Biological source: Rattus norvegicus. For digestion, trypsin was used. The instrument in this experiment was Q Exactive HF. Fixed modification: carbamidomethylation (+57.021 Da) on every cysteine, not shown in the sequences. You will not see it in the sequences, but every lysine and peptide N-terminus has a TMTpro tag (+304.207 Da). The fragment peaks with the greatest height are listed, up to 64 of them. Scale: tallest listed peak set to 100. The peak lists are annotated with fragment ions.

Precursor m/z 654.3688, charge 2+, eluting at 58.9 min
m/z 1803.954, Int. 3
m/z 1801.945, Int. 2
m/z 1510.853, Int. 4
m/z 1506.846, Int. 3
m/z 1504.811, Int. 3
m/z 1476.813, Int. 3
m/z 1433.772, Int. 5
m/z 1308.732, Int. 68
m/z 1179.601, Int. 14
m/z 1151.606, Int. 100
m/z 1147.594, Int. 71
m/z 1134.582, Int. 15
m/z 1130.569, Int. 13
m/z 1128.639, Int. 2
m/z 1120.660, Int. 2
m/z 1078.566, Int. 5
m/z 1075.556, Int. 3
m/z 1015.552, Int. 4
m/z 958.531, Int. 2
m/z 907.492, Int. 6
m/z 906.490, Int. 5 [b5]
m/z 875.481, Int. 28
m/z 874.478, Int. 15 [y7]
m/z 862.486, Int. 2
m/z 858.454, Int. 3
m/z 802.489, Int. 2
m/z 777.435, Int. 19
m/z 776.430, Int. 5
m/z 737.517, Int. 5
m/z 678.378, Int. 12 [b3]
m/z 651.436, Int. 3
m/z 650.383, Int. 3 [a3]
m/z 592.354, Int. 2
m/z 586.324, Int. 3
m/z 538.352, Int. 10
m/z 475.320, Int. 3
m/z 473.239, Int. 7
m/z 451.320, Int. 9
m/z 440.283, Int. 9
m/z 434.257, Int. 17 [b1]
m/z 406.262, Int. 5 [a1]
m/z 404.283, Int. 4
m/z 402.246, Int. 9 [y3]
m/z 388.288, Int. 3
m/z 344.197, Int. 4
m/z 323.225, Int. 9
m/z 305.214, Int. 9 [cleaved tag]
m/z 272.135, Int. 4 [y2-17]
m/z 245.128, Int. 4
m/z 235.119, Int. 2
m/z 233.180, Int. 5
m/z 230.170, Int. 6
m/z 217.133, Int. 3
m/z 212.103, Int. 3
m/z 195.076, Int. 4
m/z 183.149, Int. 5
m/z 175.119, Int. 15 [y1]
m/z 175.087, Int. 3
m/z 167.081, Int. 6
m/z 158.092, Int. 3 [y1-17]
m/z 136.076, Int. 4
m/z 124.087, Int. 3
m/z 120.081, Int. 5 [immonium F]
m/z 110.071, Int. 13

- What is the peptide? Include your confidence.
  EPFVELNR (confident)

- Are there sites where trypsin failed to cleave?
  Missed sites: 0.

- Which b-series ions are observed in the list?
  b1, b3 and b5.

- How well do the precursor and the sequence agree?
  Theoretical m/z 654.3676; mass error +1.9 ppm.

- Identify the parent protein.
  Required for meiotic nuclear division 5 homolog A (Rmnd5a, A0ABK0M194), residues 152 to 159 (other genes whose proteins hold it: 1).